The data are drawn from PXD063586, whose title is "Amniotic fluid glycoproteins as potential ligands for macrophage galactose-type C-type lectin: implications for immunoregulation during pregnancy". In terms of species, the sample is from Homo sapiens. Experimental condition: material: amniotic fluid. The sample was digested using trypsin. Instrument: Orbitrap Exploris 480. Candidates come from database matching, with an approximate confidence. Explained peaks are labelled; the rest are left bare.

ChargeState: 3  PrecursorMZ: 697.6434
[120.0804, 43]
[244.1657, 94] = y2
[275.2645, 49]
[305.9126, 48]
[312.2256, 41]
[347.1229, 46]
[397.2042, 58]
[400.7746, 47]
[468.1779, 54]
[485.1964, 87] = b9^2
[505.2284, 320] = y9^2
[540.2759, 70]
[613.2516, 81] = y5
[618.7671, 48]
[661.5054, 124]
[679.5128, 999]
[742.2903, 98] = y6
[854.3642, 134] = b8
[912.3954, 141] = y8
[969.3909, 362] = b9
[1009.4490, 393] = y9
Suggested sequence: NPSGHC[Methylthio]LVDLPGLEGC[Methylthio]YPK
Match confidence: 90%
Mods: methylthio (MMTS) blocking on C6 and methylthio (MMTS) blocking on C16
Precursor mass error: -0.5 ppm
Matched intensity: 51%
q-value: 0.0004
Precursor neutral mass: 2089.908 Da